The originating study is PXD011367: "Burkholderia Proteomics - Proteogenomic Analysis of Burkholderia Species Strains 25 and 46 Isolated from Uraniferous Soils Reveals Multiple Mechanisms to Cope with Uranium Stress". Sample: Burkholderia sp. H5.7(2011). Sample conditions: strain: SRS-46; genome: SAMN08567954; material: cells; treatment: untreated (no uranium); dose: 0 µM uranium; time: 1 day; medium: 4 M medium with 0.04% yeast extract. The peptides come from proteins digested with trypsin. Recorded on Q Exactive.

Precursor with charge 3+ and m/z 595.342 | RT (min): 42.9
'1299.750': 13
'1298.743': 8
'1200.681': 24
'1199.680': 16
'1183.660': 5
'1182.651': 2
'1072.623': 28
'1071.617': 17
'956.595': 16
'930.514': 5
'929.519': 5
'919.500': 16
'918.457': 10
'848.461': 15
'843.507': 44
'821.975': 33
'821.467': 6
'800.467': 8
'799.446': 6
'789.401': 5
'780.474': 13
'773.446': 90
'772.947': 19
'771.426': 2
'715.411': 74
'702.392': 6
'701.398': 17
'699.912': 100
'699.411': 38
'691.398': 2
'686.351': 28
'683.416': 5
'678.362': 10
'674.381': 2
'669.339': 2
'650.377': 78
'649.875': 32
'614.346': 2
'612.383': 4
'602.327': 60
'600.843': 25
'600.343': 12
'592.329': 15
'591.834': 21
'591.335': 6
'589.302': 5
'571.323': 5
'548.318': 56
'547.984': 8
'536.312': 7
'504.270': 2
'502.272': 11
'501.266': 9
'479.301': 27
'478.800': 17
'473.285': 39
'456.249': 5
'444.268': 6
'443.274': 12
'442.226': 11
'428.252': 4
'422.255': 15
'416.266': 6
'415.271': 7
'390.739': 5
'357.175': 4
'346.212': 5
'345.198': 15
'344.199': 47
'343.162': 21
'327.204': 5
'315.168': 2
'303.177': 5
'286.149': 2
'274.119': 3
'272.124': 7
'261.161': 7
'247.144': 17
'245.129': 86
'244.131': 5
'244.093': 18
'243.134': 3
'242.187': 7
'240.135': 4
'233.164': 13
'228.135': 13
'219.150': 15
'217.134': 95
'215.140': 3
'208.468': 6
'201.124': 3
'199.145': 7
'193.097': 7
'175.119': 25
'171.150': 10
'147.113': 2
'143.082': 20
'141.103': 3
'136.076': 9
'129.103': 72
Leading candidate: AAPFVVQDIKIEGLQR [very strong, 99%]
Mods: none; Molecular formula: C81H134N22O23; Monoisotopic mass: 1782.9992 Da; Explained intensity: 37%; Bond coverage: 14 of 15; Precursor neutral mass: 1783.004 Da; Order not shown by the fragments: none
Explained peaks:
- 715.411: y6+
- 602.327: y5+
- 344.199: int PFV
- 843.507: y7+
- 473.285: y4+
- 699.411: y12++
- 649.875: y11++
- 686.351: int PFVVQD
- 175.119: y1+
- 591.834: y10-NH3++
- 343.162: int VQD
- 143.082: b2+
- 772.947: y13++
- 1071.617: y9+
- 478.800: y8++
- 956.595: y8+
- 1199.680: y10+
- 422.255: y7++
- 1299.750: y11+ 13C
- 600.343: y10++
- 1298.743: y11+
- 547.984: y14+++
- 536.312: y9++
- 591.335: y10-H2O++
- 416.266: y3+
- 821.467: y14++
- 346.212: int FVV
- 303.177: y2+
- 571.323: int PFVVQ
- 327.204: int VVQ
- 456.249: int VQDI
- 428.252: int KIEG
- 357.175: int QDI
- 240.135: b3+
- 1182.651: y10-NH3+
- 286.149: y2-NH3+